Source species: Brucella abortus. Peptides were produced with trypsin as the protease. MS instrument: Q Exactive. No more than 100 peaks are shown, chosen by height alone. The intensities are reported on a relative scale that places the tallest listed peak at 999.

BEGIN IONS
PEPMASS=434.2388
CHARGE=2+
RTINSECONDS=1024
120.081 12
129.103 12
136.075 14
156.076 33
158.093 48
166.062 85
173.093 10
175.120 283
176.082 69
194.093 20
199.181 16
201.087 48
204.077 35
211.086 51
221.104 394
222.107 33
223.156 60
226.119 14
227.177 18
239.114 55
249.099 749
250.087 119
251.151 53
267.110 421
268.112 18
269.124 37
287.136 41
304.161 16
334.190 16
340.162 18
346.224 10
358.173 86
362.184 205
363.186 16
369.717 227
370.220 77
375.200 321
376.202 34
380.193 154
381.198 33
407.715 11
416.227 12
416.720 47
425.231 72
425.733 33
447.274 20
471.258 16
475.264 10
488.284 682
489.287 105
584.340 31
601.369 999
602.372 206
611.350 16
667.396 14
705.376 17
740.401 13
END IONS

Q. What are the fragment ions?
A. y1 = 175.120; y2 = 304.161; y3 = 375.200; y4 = 488.284; y5 = 601.369; y6^2 = 369.717; b2 = 267.110; b3 = 380.193; y1-NH3 = 158.093; y2-NH3 = 287.136; y3-NH3 = 358.173; y4-NH3 = 471.258; y5-NH3 = 584.340; b2-H2O = 249.099; b3-H2O = 362.184; b4-H2O = 475.264; a2 = 239.114; parent-H2O^2 = 425.231; int(AE-CO) = 173.093; int(LI-CO) = 199.181; int(AE) = 201.087; int(HL-CO) = 223.156; int(LI) = 227.177; int(HL) = 251.151; b2 M+1 = 268.112; b3-H2O M+1 = 363.186; y6^2 M+1 = 370.220; y3 M+1 = 376.202; b3 M+1 = 381.198; parent-H2O^2 M+1 = 425.733; y4 M+1 = 489.287; y5 M+1 = 602.372

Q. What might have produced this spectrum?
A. EHLIAER
Assignment confidence: 0.99
Alternative assignments: n/a